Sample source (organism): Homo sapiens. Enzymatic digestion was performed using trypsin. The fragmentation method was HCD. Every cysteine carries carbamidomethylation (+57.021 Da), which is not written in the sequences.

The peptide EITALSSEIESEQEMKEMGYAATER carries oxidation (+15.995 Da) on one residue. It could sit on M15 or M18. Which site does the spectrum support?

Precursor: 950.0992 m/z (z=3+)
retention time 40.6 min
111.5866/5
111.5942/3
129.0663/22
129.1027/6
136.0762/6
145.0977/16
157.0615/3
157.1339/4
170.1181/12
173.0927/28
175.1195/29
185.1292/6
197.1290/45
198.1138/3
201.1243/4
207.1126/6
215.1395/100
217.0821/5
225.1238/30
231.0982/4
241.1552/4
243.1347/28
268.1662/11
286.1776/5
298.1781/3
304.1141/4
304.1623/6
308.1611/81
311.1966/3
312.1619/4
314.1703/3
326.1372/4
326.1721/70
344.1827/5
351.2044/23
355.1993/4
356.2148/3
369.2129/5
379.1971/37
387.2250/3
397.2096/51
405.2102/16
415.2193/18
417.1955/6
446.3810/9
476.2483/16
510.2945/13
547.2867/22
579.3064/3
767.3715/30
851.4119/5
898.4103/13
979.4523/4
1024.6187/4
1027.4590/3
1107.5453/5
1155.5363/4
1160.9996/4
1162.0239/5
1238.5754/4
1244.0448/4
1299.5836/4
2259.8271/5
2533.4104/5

Compatible with y8 at 898.4103 and y9 at 1027.4590: M15. Not compatible: M18. The modification is assigned to M15: EITALSSEIESEQEM(+15.99)KEMGYAATER.

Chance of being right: 0.99
Peak assignments: {"215.1395": "a2", "326.1721": "b3-H2O", "397.2096": "b4-H2O", "767.3715": "y7", "225.1238": "b2-H2O", "175.1195": "y1", "173.0927": "TA internal", "243.1347": "b2", "547.2867": "y5", "415.2193": "b4", "145.0977": "TA-CO internal", "476.2483": "y4", "405.2102": "y3", "510.2945": "b5-H2O", "898.4103": "y8", "268.1662": "ITA-H2O internal", "185.1292": "AL internal", "136.0762": "imm Y", "304.1623": "y2", "217.0821": "SE internal", "344.1827": "b3", "286.1776": "ITA internal", "201.1243": "LS internal", "1160.9996": "y20++", "157.1339": "AL-CO internal", "304.1141": "SSE internal", "231.0982": "TE internal", "1027.4590": "y9", "387.2250": "a4"}